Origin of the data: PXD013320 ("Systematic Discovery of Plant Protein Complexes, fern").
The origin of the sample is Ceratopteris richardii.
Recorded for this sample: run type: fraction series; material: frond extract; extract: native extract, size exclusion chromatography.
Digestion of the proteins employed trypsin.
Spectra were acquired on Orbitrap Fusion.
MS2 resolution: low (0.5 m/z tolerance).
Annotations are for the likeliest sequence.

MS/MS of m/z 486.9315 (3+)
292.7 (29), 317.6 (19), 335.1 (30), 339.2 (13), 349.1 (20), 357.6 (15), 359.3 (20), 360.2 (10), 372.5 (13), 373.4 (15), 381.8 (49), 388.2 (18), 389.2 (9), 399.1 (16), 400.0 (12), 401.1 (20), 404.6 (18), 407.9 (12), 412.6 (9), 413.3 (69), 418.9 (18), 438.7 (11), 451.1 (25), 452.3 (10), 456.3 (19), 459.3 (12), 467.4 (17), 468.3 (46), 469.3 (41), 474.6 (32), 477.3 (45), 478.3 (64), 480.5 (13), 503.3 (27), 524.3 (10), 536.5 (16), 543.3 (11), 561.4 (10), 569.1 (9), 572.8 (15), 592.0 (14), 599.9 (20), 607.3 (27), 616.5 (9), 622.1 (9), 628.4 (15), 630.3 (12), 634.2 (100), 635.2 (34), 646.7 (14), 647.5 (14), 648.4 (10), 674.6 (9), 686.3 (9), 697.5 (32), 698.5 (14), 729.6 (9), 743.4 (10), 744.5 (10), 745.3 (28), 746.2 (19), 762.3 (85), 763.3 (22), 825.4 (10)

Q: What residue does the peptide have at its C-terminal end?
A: Lysine, symbol K.

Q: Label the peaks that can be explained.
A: 381.8 (y7++); 388.2 (b4); 413.3 (b8++); 503.3 (y5); 536.5 (y10++); 543.3 (b10++); 599.9 (b11++); 628.4 (b12++); 630.3 (y12++); 634.2 (y6); 635.2 (y6 isotope); 697.5 (b7); 698.5 (b7 isotope); 762.3 (y7); 763.3 (y7 isotope); 825.4 (b8)

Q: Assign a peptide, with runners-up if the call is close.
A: KAGMVPLQMELGGK
Assignment confidence: firm, 99%

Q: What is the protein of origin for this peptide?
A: NADP-dependent glyceraldehyde-3-phosphate dehydrogenase (KP509_10G088600, A0A8T2U1G0), residues 255 to 268; number of other genes with the same peptide: 1.

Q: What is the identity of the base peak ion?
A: Peak m/z 634.2 -> y6: the last 6 residues (MELGGK), charge 1+.

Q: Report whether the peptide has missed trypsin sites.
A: 1: after K1.

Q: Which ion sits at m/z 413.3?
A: You are looking at b8++ at m/z 413.3, which corresponds to the first 8 residues (KAGMVPLQ), charge 2+.